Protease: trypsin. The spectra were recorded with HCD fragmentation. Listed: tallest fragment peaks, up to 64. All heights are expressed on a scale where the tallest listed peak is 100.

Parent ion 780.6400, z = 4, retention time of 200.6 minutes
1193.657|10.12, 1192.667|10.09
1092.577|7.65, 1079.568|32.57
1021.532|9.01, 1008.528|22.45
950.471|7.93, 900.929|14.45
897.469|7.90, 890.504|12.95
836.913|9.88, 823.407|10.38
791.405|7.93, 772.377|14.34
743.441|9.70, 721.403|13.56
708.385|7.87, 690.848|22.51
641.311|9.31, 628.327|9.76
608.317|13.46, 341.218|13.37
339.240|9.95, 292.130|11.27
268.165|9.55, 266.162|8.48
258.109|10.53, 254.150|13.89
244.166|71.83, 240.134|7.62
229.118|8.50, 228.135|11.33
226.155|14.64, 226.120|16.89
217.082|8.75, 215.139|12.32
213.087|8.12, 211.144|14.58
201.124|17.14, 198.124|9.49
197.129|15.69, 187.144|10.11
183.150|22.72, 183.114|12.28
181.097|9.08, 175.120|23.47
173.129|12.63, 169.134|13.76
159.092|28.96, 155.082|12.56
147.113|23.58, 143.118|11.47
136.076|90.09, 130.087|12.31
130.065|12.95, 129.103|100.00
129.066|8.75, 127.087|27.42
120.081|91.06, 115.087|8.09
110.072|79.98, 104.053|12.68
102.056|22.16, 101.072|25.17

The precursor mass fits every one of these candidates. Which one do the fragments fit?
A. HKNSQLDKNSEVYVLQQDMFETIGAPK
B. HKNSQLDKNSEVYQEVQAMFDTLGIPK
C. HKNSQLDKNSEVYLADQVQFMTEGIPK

B, i.e. HKNSQLDKNSEVYQEVQAMFDTLGIPK.

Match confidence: 0.99
Assignments: 129.103 (y1-H2O) | 120.081 (immonium F) | 136.076 (immonium Y) | 110.072 (immonium H) | 244.166 (y2) | 101.072 (immonium Q) | 147.113 (y1) | 183.150 (internal IP-CO) | 690.848 (b12^2) | 102.056 (immonium E) | 201.124 (internal LD-CO) | 197.129 (internal TL-H2O) | 226.155 (y2-H2O) | 211.144 (internal IP) | 900.929 (b15^2) | 772.377 (b13^2) | 890.504 (y8) | 104.053 (immonium M) | 215.139 (internal TL) | 130.087 (y1-NH3) | 228.135 (internal VQ) | 292.130 (internal YQ) | 258.109 (internal QE) | 823.407 (b7) | 187.144 (internal TL-CO) | 339.240 (y3-H2O) | 743.441 (y7) | 268.165 (internal GIP) | 641.311 (b11^2) | 1021.532 (y9) | 217.082 (internal SE) | 229.118 (internal LD) | 266.162 (b2) | 950.471 (b16^2) | 708.385 (b6) | 1092.577 (y10)